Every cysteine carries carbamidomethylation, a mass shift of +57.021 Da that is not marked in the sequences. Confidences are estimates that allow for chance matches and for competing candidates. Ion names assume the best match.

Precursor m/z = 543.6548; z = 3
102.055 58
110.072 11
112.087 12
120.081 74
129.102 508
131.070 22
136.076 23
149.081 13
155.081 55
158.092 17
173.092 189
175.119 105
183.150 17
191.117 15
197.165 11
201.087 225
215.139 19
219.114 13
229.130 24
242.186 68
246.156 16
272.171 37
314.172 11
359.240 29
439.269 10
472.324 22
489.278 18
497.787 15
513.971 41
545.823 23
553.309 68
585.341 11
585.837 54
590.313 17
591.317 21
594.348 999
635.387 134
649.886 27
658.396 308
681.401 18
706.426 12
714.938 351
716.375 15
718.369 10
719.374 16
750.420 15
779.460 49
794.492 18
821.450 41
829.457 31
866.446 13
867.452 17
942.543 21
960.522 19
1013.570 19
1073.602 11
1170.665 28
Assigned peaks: 175.12 = y1 | 246.16 = y2 | 359.24 = y3 | 472.32 = y4 | 635.39 = y5 | 750.42 = y6 | 821.45 = y7 | 489.28 = y8^2+ | 545.82 = y9^2+ | 594.35 = y10^2+ | 658.40 = y11^2+ | 439.27 = y11^3+ | 714.94 = y12^2+ | 779.46 = y13^2+ | 201.09 = b2 | 314.17 = b3 | 497.79 = b9^2+ | 158.09 = y1-17 | 229.13 = y2-17 | 960.52 = y8-17 | 1073.60 = y9-17 | 1170.67 = y10-17 | 585.34 = y10-18^2+ | 585.84 = y10-17^2+ | 649.89 = y11-17^2+ | 706.43 = y12-17^2+ | 173.09 = a2 | 242.19 = internal-LK | 553.31 = internal-PLRAD | 716.38 = internal-PLRADY | 102.06 = imm E | 112.09 = imm R-17 | 136.08 = imm Y
Likeliest peptide: AELKPLRADYLIAR
Confidence in the match: near certain
Other candidates: nothing close
Modifications: none
Molecular formula: C74H125N21O20
Error: +1.0 ppm
Share of listed intensity explained: 74%
Bonds covered: 13 of 13
From protein: Biotin--protein ligase (HLCS, P50747)
Order not fixed by the main ion series: none

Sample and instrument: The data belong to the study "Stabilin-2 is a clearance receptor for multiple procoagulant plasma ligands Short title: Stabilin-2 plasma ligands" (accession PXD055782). The sample material stems from Homo sapiens. The sample: material: cultured cells incubated with human plasma; treatment: human plasma and biotin (TurboID proximity labeling); extract: streptavidin pull-down of biotinylated proteins. Proteins were proteolysed with trypsin. The peptide ions were fragmented by HCD; the mass spectrometer was Q Exactive.